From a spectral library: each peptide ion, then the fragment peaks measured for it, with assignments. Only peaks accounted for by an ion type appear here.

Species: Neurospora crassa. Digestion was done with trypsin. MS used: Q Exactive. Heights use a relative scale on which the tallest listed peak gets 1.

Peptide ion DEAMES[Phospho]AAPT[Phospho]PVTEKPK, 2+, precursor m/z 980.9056
129.103,0.60 (y1-H2O);
217.082,0.14 (a2);
226.156,0.16 (y2-H2O);
244.167,0.59 (y2);
245.077,0.87 (b2);
316.115,1.00 (b3);
372.261,0.22 (y3);
602.355,0.19 (y5);
787.294,0.15 (b8-H3PO4);
798.476,0.51 (y7);
881.513,0.13 (y8-H3PO4);
978.565,0.64 (y9-H3PO4);
1147.577,0.17 (y10)
Confidence: 99%

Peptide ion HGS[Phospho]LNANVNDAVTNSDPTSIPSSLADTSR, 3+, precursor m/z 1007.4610
110.072,0.06 (Imm-H);
171.113,0.08 (internal-AV);
173.129,0.20 (internal-VT-CO);
175.119,0.13 (y1);
185.092,0.06 (internal-PS);
195.088,0.06 (b2);
199.108,0.10 (internal-PT);
201.124,0.12 (internal-VT);
216.098,0.10 (internal-TN);
230.078,0.06 (internal-ND);
286.140,0.08 (internal-DAV);
301.116,0.05 (internal-NDA);
363.200,0.19 (y3);
418.158,0.07 (internal-TNSD);
467.236,0.07 (y9++);
478.226,0.06 (y4);
549.265,0.07 (y5);
551.721,0.05 (b10++);
589.209,0.05 (b5);
749.388,0.05 (y7);
774.288,0.08 (b7);
836.415,0.07 (y8);
873.364,0.08 (b8);
915.461,0.06 (y9-H2O);
933.466,1.00 (y9);
1046.549,0.06 (y10);
1133.585,0.06 (y11);
1174.560,0.06 (b12-H3PO4);
1331.684,0.15 (y13)
Confidence: 99%

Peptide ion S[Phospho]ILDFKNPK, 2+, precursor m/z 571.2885
120.081,1.00 (Imm-F);
129.103,0.61 (y1-H2O);
130.087,0.10 (y1-NH3);
147.113,0.21 (y1);
183.113,0.25 (b2-H3PO4);
226.155,0.12 (y2-H2O);
244.166,0.29 (y2);
253.096,0.15 (a2);
296.197,0.26 (b3-H3PO4);
341.183,0.11 (y3-NH3);
358.209,0.19 (y3);
390.212,0.08 (internal-FKN);
411.226,0.07 (b4-H3PO4);
431.246,0.10 (y7++);
505.239,0.14 (internal-DFKN);
633.375,0.18 (y5);
748.401,0.26 (y6);
861.485,0.14 (y7)
Confidence: 99%